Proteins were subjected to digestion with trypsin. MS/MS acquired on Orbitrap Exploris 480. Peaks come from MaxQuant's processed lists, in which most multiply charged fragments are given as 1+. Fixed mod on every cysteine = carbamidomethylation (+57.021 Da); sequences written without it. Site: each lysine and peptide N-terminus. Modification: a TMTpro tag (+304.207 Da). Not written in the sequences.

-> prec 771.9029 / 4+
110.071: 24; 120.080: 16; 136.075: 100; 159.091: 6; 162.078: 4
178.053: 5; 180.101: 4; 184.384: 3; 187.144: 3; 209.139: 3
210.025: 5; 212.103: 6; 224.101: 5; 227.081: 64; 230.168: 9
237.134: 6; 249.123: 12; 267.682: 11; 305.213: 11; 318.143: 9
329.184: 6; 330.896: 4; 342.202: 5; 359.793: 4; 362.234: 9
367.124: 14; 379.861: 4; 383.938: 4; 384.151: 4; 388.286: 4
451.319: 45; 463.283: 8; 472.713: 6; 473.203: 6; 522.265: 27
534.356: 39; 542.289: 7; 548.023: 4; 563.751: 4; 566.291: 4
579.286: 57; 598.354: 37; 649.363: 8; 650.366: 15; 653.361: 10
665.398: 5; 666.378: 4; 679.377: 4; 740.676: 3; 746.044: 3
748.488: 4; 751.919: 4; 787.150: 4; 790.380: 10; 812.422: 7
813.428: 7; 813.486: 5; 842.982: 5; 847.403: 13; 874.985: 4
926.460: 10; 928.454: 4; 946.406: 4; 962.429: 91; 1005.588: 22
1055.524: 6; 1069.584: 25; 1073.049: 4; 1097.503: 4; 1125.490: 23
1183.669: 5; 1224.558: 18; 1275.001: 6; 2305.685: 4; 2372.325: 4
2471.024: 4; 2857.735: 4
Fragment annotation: y1+ at 451.319, y2+ at 598.354, y7+ at 1069.584, y9++ at 653.361, b1+ at 362.234, b2+ at 522.265, b3+ at 579.286, b5+ at 790.380, b6+ at 847.403, b7+ at 962.429, b8+ at 1125.490, b9+ at 1224.558, y2-CH4SO+ at 534.356, y4-CH4SO+ at 748.488, y7-CH4SO+ at 1005.588, y11-NH3++ at 751.919, a8+ at 1097.503, int(HV-CO) at 209.139, int(PN) at 212.103, int(HV) at 237.134, int(LLD) at 342.202, int(PNGD) at 384.151, imm(H) at 110.071, imm(Y) at 136.075, cleaved tag at 305.213
Leading candidate: GCGPNGDYVLLDLTHVGAETIM(ox)K
Assignment confidence: firm, 99%
PTMs: oxidation on M22; Molecular formula: C122[13C]14H220N30[15N]4O42S2; Error: -3.0 ppm; Matched intensity: 62%; Neutral mass: 3083.582 Da; Order not fixed by the main ion series: P4-N5, L10-T14, H15-V16, G17-I21